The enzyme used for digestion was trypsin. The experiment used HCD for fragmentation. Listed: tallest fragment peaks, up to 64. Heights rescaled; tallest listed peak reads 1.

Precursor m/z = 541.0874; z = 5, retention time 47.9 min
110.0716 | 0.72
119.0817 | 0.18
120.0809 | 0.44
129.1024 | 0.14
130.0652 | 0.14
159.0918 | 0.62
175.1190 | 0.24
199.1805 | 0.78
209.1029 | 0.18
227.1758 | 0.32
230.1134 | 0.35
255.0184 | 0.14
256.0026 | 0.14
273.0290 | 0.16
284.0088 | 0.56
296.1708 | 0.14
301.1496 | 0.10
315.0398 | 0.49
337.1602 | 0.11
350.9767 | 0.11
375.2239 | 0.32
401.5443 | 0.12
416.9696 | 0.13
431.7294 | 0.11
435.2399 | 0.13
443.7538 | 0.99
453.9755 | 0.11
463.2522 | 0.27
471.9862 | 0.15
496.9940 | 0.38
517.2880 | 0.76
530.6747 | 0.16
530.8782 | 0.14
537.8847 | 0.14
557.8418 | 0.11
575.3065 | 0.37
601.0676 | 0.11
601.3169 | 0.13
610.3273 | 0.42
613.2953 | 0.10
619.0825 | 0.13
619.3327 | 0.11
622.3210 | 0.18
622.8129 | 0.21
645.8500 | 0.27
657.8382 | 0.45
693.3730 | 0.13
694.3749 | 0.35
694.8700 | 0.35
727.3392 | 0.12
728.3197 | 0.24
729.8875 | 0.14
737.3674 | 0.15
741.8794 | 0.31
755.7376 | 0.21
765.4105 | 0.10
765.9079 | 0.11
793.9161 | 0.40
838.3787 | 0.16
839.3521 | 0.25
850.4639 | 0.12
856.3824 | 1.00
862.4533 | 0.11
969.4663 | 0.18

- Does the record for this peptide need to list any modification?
  The answer is no.

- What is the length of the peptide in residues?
  A total of 23 residues.

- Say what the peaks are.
  175.1190 y1+
375.2239 y6++
443.7538 y7++
296.1708 y7+++
517.2880 y8++
610.3273 y9++
645.8500 y10++
694.3749 y11++
463.2522 y11+++
729.8875 y12++
765.4105 y13++
793.9161 y14++
862.4533 y15++
575.3065 y15+++
693.3730 y18+++
230.1134 b2+
301.1496 b3+
737.3674 b6+
850.4639 b7+
622.3210 b11++
657.8382 b12++
741.8794 b14++
435.2399 y7-NH3++
601.3169 y9-H2O++
199.1805 internal LL-CO
209.1029 internal AH
227.1758 internal LL
337.1602 internal QAH
110.0716 Imm-H
120.0809 Imm-F
159.0918 Imm-W
765.9079 y13++ isotope

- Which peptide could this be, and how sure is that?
  TQAHWLLQHGAAPAWFHGFITRR 0.99

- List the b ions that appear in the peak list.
  b2, b3, b6, b7, b11, b12 and b14.

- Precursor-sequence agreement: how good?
  The computed m/z is 541.0860; the error is therefore +2.5 ppm.

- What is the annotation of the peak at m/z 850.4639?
  That's b7+ at m/z 850.4639, in other words the first 7 residues (TQAHWLL), charge 1+.